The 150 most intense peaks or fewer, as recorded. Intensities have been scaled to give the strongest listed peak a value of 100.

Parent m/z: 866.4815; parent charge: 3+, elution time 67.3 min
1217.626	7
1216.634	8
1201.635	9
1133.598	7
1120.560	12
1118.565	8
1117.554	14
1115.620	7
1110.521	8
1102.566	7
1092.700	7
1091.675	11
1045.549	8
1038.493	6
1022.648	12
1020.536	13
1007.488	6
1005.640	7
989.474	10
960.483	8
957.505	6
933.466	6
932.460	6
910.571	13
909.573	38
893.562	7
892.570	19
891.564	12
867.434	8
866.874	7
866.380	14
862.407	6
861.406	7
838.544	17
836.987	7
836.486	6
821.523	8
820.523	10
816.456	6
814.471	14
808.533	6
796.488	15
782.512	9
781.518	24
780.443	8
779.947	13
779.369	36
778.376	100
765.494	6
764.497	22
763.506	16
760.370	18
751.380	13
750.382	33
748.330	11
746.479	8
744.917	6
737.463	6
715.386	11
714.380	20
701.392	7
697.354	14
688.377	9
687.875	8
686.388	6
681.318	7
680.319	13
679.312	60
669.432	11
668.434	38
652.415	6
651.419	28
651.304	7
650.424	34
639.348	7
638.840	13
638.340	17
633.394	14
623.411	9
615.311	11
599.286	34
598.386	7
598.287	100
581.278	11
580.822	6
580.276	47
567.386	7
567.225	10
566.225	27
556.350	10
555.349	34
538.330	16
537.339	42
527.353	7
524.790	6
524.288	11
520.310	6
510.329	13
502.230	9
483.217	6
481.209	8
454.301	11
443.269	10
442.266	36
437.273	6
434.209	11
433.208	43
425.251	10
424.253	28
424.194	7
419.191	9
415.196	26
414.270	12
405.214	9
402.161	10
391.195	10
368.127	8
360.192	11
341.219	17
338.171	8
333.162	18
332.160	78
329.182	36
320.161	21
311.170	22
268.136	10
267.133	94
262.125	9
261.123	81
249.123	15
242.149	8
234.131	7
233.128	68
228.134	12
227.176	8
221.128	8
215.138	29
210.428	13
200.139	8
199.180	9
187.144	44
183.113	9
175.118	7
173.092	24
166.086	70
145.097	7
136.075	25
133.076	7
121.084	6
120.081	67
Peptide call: TLNLLLLGALSLPTGYM(+15.99)LVPYATF
Match probability: 0.90
Competing matches: TLNLLLLGALSLP(+15.99)TGYMLVPYATF (confidence 0.05)
The doubt is over which residue is modified.
Mods: oxidation on M17; Elemental formula: C124H197N25O33S; Calculated mass: 2596.4226 Da; Error: +0.0 ppm; Intensity explained: 65%; Bonds covered: 14 of 23; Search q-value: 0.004; Precursor neutral mass: 2596.423 Da; Residues whose order the peaks leave open: T1-L2, S11-L18, P20-Y21
Ions assigned (best match):
| m/z | ion |
|---|---|
| 166.086 | y1 |
| 267.133 | y2 |
| 338.171 | y3 |
| 598.287 | y5 |
| 697.354 | y6 |
| 215.138 | b2 |
| 329.182 | b3 |
| 442.266 | b4 |
| 555.349 | b5 |
| 668.434 | b6 |
| 781.518 | b7 |
| 838.544 | b8 |
| 909.573 | b9 |
| 1022.648 | b10 |
| 249.123 | y2-H2O |
| 320.161 | y3-H2O |
| 483.217 | y4-H2O |
| 580.276 | y5-H2O |
| 311.170 | b3-H2O |
| 424.253 | b4-H2O |
| 537.339 | b5-H2O |
| 650.424 | b6-H2O |
| 763.506 | b7-H2O |
| 764.497 | b7-NH3 |
| 820.523 | b8-H2O |
| 891.564 | b9-H2O |
| 1005.640 | b10-NH3 |
| 1091.675 | b11-H2O |
| 187.144 | a2 |
| 414.270 | a4 |
| 527.353 | a5 |
| 145.097 | internal-AT-CO |
| 173.092 | internal-AT |
| 199.180 | internal-LL-CO |
| 200.139 | internal-LN-CO |
| 227.176 | internal-LL |
| 228.134 | internal-LN |
| 233.128 | internal-PY-CO |
| 242.149 | internal-LGA |
| 261.123 | internal-PY |
| 332.160 | internal-PYA |
| 341.219 | internal-LNL |
| 360.192 | internal-M(+15.99)LV |
| 368.127 | internal-GYM(+15.99) |
| 419.191 | internal-PTGY |
| 433.208 | internal-PYAT |
| 454.301 | internal-LNLL |
| 481.209 | internal-GYM(+15.99)L |
| 566.225 | internal-PTGYM(+15.99) |
| 679.312 | internal-PTGYM(+15.99)L |
| 120.081 | imm F |
| 136.075 | imm Y |
| 121.084 | imm F isotope |
| 234.131 | internal-PY-CO isotope |
| 262.125 | internal-PY isotope |
| 268.136 | y2 isotope |
| 333.162 | internal-PYA isotope |
| 434.209 | internal-PYAT isotope |
| 443.269 | b4 isotope |
| 556.350 | b5 isotope |
| 567.225 | internal-PTGYM(+15.99) isotope |
| 581.278 | y5-H2O isotope |
| 599.286 | y5 isotope |
| 669.432 | b6 isotope |
| 680.319 | internal-PTGYM(+15.99)L isotope |
| 681.318 | internal-PTGYM(+15.99)L 2nd isotope |
| 765.494 | b7-NH3 isotope |
| 821.523 | b8-H2O isotope |
| 910.571 | b9 isotope |

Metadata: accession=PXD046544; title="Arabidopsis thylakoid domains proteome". The sample under study is from Arabidopsis thaliana. Sample conditions: strain: Col-0; genotype: wild type; material: thylakoid grana fraction. Proteins were cut into peptides with trypsin. Fragment spectra were generated by HCD and measured on Q Exactive.